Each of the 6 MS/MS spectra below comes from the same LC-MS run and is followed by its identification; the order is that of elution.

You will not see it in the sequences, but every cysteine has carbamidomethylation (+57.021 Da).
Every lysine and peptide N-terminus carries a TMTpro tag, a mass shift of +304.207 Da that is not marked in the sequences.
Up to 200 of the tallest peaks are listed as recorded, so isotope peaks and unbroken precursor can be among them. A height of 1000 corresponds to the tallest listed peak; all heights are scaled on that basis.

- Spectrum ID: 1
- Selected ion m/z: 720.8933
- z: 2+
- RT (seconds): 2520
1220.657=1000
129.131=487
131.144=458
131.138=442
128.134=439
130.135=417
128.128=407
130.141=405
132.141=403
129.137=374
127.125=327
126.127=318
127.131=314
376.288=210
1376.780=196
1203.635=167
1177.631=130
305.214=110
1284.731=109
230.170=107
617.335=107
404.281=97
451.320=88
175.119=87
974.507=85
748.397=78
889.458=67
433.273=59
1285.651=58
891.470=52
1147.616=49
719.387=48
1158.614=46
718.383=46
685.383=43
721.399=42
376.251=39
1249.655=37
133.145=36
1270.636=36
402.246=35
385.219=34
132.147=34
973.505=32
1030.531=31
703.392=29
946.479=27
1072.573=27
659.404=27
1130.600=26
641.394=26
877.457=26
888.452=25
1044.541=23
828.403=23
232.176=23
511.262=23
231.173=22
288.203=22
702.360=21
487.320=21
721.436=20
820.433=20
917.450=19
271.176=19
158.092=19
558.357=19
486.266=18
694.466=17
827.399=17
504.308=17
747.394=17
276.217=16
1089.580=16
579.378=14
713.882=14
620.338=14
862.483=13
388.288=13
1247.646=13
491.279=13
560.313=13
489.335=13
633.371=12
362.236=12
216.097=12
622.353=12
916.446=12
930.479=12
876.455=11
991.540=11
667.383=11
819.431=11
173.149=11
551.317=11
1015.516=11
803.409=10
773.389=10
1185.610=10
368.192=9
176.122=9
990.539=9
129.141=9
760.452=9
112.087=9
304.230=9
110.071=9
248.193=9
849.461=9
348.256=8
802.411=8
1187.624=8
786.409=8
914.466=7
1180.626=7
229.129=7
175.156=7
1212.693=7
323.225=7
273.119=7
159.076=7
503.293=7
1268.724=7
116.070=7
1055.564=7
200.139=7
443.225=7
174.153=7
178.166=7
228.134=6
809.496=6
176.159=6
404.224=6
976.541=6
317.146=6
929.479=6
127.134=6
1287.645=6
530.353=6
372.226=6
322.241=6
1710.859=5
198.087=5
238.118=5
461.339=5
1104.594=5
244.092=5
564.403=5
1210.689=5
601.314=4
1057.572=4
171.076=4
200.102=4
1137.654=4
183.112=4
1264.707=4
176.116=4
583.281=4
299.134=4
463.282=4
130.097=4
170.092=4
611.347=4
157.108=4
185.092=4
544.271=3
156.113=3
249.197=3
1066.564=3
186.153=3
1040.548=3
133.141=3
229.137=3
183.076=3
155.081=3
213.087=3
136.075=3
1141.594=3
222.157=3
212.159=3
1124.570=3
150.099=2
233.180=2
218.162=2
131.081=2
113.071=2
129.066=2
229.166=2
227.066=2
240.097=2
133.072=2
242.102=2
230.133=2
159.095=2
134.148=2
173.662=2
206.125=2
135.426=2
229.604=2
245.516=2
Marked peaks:
112.087	R-NH3 immonium
126.127	reporter
127.125	reporter
127.131	reporter
127.134	reporter
128.128	reporter
128.134	reporter
129.131	reporter
129.137	reporter
129.141	reporter
130.135	reporter
130.141	reporter
131.138	reporter
131.144	reporter
132.141	reporter
132.147	reporter
133.141	reporter
133.145	reporter
134.148	reporter
157.108	y1-H2O
158.092	y1-NH3
159.095	y1-NH3 13C
175.119	y1
176.122	y1 13C
271.176	y2-NH3
288.203	y2
305.214	tag ion
376.288	a1
385.219	y3-NH3
402.246	y3
404.281	b1
486.266	y4-NH3
487.320	b2-CH4SO
503.293	y4
551.317	b2
558.357	b3-CH4SO
560.313	y5
617.335	y6
622.353	b3
659.404	b4-CH4SO
718.383	y7
760.452	b5-CH4SO
802.411	y8-NH3
819.431	y8
973.505	y10-CH4SO
1089.580	b9-CH4SO
Best hit: VM(ox)ATTGGTNLR (confidence 0.99)
Theoretical neutral mass: 1439.7727 Da
Measured neutral mass: 1439.772 Da
Stretches of unproven order: none

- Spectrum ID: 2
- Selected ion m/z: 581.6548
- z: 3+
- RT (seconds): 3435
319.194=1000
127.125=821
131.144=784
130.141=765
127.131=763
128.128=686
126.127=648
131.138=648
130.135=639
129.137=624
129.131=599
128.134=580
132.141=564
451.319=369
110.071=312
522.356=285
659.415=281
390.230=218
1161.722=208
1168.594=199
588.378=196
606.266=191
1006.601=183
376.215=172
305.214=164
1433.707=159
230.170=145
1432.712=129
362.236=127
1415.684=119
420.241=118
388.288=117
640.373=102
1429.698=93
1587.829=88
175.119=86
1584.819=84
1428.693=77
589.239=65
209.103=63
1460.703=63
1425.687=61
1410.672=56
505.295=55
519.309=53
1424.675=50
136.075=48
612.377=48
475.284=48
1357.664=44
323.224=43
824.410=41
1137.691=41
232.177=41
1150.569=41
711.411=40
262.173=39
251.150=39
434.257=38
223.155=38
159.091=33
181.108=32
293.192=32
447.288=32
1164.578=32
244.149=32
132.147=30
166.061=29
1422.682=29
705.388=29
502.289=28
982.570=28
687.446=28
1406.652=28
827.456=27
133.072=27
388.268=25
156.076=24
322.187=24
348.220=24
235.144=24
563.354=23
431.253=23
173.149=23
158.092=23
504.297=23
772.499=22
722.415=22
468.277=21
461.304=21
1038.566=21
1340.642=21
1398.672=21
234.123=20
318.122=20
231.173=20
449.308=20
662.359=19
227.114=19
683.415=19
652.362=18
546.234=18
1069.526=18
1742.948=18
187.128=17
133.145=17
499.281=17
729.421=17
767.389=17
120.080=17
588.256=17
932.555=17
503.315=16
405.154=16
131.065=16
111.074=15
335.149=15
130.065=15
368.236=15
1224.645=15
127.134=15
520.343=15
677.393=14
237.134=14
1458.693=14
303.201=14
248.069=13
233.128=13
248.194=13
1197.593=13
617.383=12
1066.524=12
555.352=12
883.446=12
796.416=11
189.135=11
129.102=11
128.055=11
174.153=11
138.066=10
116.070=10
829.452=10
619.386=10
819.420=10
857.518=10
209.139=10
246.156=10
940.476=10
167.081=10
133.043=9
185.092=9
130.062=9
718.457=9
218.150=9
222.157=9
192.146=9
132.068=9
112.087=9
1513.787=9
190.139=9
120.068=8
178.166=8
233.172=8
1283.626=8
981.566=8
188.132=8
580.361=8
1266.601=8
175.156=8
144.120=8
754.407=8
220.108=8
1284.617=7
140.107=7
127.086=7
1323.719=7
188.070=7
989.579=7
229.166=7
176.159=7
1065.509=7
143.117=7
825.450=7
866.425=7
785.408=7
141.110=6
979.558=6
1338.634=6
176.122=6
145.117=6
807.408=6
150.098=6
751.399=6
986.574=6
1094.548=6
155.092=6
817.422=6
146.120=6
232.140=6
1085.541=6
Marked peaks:
112.087	R-NH3 immonium
126.127	reporter
127.125	reporter
127.131	reporter
127.134	reporter
128.128	reporter
128.134	reporter
129.131	reporter
129.137	reporter
130.135	reporter
130.141	reporter
131.138	reporter
131.144	reporter
132.141	reporter
132.147	reporter
133.043	C(cam) immonium
133.145	reporter
158.092	y1-NH3
159.091	W immonium
175.119	y1
176.122	y1 13C
305.214	tag ion
318.122	y2-NH3
335.149	y2
405.154	y3-NH3
420.241	b1
519.309	b2
588.256	y5-H2O
589.239	y5-NH3
606.266	y5
662.359	y8^2+
677.393	a3
705.388	b3
1038.566	y6
1137.691	b4
1224.645	y7
1323.719	y8
1742.948	precursor
Best hit: DVWKPSSCR (confidence 0.90)
Theoretical neutral mass: 1741.9431 Da
Measured neutral mass: 1741.943 Da
Stretches of unproven order: P5-S7

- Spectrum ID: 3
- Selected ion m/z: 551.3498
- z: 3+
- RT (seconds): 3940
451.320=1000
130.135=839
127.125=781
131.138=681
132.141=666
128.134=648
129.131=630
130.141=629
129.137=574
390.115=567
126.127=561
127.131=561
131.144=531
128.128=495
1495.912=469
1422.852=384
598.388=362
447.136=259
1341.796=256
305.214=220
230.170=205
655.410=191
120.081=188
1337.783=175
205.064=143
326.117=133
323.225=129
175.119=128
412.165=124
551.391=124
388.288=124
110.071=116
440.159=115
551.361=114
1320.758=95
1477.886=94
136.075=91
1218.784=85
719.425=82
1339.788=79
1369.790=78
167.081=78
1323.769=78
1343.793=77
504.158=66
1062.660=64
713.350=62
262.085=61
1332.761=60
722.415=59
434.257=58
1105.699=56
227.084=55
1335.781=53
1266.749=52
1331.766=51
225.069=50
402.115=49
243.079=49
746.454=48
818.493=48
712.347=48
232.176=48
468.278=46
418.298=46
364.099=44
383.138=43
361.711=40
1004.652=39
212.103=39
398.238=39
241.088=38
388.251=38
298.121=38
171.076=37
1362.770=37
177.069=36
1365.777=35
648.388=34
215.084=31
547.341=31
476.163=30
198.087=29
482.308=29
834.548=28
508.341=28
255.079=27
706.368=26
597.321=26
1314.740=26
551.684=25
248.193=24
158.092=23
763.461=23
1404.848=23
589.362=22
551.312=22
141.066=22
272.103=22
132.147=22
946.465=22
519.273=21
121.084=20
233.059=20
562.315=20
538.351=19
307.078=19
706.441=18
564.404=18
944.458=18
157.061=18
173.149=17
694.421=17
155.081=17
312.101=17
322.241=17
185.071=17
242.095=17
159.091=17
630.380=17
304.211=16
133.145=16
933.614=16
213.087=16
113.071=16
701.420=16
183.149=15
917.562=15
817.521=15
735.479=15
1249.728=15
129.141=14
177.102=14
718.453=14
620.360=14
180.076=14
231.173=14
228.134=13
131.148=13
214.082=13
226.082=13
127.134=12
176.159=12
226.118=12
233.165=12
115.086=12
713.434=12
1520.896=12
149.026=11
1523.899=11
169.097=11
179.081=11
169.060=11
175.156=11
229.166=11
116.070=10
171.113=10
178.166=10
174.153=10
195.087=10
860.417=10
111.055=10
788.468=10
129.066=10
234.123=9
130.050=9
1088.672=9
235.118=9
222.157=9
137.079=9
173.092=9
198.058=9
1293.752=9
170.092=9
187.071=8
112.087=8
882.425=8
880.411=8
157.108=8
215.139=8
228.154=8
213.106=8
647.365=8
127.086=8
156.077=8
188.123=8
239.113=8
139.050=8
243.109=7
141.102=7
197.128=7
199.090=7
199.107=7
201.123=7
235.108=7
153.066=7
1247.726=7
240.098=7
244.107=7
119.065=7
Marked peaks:
112.087	R-NH3 immonium
126.127	reporter
127.125	reporter
127.131	reporter
127.134	reporter
128.128	reporter
128.134	reporter
129.131	reporter
129.137	reporter
129.141	reporter
130.135	reporter
130.141	reporter
131.138	reporter
131.144	reporter
131.148	reporter
132.141	reporter
132.147	reporter
133.145	reporter
157.108	y1-H2O
158.092	y1-NH3
175.119	y1
304.211	y2^2+
305.214	tag ion
434.257	b1
547.341	b2
630.380	b3-H2O
648.388	b3
701.420	b4-H2O
718.453	y3-NH3
719.425	b4
735.479	y3
817.521	y4-NH3
818.493	b5
834.548	y4
917.562	b6
933.614	y5
1004.652	y6
1088.672	y7-NH3
1105.699	y7
1218.784	y8
Best hit: ELTAVVQKR (confidence 0.90)
Theoretical neutral mass: 1651.0278 Da
Measured neutral mass: 1651.028 Da
Stretches of unproven order: none

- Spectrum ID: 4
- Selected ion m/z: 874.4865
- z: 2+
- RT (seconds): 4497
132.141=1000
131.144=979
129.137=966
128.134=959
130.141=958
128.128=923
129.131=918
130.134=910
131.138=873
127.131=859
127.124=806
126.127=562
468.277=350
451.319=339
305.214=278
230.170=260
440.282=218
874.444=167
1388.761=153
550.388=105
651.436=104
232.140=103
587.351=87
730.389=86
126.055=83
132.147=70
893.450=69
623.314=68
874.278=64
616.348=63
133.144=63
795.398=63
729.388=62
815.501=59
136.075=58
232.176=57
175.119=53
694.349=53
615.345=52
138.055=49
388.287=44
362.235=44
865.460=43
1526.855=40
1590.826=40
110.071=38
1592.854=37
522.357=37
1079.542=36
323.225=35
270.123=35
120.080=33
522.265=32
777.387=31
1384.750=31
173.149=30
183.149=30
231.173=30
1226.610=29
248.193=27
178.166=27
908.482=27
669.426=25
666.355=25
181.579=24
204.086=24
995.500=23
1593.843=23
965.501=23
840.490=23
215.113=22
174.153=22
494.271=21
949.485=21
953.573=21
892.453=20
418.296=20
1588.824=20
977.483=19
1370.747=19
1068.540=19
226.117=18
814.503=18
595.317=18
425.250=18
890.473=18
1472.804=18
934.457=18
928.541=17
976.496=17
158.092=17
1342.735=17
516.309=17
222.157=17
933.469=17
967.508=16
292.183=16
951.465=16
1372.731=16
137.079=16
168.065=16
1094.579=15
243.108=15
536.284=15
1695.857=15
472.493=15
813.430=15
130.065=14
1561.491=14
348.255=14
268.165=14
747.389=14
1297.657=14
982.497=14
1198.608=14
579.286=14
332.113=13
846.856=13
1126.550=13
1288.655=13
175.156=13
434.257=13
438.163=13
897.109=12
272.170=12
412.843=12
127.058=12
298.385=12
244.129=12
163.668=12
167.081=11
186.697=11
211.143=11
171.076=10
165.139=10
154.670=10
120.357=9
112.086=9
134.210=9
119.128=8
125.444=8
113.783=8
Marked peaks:
120.080	F immonium
126.127	reporter
127.124	reporter
127.131	reporter
128.128	reporter
128.134	reporter
129.131	reporter
129.137	reporter
130.134	reporter
130.141	reporter
131.138	reporter
131.144	reporter
132.141	reporter
132.147	reporter
133.144	reporter
305.214	tag ion
362.235	b1
451.319	y1
494.271	a2
522.265	b2
522.357	y2
595.317	a3
623.314	b3
666.355	a4
669.426	y3
694.349	b4
777.387	b5-H2O
795.398	b5
840.490	y5
890.473	b6-H2O
908.482	b6
953.573	y6
965.501	b7
1079.542	b8
1226.610	b9
1297.657	b10
Best hit: GCTATLGNFAK (confidence 0.99)
Theoretical neutral mass: 1746.9584 Da
Measured neutral mass: 1746.958 Da
Stretches of unproven order: none

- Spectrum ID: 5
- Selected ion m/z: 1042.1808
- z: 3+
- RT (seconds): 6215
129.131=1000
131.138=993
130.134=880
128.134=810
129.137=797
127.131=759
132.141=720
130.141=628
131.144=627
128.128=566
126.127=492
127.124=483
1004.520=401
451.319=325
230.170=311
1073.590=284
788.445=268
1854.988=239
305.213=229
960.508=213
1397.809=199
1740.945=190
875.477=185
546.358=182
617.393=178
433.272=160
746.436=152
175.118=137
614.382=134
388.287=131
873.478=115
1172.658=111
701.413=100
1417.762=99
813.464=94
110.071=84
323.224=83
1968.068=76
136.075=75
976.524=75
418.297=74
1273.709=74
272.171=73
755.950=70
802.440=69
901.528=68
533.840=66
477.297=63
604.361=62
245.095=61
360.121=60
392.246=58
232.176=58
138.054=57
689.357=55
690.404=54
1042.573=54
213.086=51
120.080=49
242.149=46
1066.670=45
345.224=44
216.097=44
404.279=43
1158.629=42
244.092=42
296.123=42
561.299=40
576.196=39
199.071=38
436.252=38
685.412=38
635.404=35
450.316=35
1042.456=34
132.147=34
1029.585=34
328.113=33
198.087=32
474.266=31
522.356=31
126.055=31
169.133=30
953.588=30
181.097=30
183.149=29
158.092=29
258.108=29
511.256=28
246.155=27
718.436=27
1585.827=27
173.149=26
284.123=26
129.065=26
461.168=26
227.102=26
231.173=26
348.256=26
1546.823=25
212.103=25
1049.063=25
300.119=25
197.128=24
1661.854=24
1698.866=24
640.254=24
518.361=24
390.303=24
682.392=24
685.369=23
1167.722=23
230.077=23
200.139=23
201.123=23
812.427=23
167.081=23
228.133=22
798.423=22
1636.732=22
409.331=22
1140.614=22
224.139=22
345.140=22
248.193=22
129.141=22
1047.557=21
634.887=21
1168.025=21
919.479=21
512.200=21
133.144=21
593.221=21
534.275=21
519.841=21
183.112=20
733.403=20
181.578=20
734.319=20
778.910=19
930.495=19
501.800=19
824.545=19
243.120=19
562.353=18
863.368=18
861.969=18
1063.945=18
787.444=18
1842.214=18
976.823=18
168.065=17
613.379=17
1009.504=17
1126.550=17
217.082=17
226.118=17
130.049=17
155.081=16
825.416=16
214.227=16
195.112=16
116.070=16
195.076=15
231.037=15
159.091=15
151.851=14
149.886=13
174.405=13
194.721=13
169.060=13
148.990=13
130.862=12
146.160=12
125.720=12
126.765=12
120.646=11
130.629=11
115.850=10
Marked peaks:
126.127	reporter
127.124	reporter
127.131	reporter
128.128	reporter
128.134	reporter
129.131	reporter
129.137	reporter
129.141	reporter
130.134	reporter
130.141	reporter
131.138	reporter
131.144	reporter
132.141	reporter
132.147	reporter
133.144	reporter
158.092	y1-NH3
175.118	y1
246.155	y2
305.213	tag ion
345.140	int TDQ
345.224	y3
360.121	int PM(ox)D
433.272	b1
461.168	int PM(ox)DT
474.266	y4
518.361	a2
546.358	b2
561.299	y5
576.196	int PM(ox)DTD
617.393	b3
689.357	y6
718.436	a4
746.436	b4
802.440	y7
873.478	y8
875.477	b5
960.508	y9
976.524	a6
1004.520	b6
1073.590	y10
1172.658	y11
1273.709	y12
1417.762	y14
Best hit: QLAEEEPM(ox)DTDQGSTVLSAIQSEVAR (confidence 0.99)
Theoretical neutral mass: 3123.5202 Da
Measured neutral mass: 3123.521 Da
Stretches of unproven order: P7-Q12, G13-S14

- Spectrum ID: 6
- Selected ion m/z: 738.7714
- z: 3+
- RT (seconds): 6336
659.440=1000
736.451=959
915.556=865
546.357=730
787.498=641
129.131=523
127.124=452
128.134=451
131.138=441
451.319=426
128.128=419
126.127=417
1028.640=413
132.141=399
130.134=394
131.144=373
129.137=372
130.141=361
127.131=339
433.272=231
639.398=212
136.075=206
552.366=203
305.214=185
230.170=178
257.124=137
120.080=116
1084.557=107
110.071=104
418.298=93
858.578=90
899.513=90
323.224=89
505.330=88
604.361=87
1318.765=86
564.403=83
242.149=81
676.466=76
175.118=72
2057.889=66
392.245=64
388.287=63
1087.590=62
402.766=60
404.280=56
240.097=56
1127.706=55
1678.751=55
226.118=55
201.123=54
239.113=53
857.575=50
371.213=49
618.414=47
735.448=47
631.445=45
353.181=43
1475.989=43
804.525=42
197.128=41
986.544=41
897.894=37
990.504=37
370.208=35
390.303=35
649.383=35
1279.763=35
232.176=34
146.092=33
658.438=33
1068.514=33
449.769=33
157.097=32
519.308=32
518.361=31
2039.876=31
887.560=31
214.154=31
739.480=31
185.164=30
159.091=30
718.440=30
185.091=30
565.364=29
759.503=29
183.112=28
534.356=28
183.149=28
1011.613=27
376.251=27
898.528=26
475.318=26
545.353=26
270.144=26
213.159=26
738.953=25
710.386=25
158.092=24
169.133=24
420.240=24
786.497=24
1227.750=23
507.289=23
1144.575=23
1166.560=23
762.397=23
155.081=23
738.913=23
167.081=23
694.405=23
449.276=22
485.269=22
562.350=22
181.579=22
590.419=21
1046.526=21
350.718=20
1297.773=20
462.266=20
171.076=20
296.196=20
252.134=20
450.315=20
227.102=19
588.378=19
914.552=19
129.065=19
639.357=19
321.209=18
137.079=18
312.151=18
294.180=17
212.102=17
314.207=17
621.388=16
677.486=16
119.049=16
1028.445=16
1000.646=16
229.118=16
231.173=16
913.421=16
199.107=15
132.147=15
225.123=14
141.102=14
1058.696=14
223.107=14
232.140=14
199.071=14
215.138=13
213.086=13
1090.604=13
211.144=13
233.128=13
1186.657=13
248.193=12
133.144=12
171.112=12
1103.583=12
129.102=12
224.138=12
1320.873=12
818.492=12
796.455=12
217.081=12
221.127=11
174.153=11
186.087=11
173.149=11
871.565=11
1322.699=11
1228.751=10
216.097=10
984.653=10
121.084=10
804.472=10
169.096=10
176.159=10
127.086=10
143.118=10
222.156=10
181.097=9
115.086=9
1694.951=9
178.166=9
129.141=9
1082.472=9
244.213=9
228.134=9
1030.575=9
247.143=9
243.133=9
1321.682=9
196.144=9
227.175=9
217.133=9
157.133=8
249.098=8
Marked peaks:
126.127	reporter
127.124	reporter
127.131	reporter
128.128	reporter
128.134	reporter
129.131	reporter
129.137	reporter
129.141	reporter
130.134	reporter
130.141	reporter
131.138	reporter
131.144	reporter
132.141	reporter
132.147	reporter
133.144	reporter
136.075	Y immonium
137.079	Y immonium 13C
157.097	int PS-CO
167.081	int PS-H2O
183.112	int VT-H2O
185.091	int PS
185.164	int LV-CO
201.123	int VT
213.159	int LV
214.154	int LQ-CO
227.175	int LL
242.149	int LQ
257.124	int QQ
296.196	int LVT-H2O
305.214	tag ion
314.207	int LVT
370.208	int LQQ
433.272	b1
451.319	y1
518.361	a2
534.356	y2-H2O
546.357	b2
552.366	y2
621.388	y3-H2O
631.445	a3
639.398	y3
659.440	b3
718.440	y4-H2O
736.451	y4
759.503	a4
787.498	b4
887.560	a5
898.528	b5-NH3
899.513	y5
915.556	b5
986.544	y6
1000.646	a6
1011.613	b6-NH3
1028.640	b6
1087.590	y7
1127.706	b7
1186.657	y8
1297.773	b9-H2O
Best hit: QLLQQLVTSYPSTK (confidence 0.99)
Theoretical neutral mass: 2213.2917 Da
Measured neutral mass: 2213.292 Da
Stretches of unproven order: none

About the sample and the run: Species sampled: Mus musculus. Enzyme used for proteolysis: trypsin. Data acquired on Orbitrap Fusion Lumos.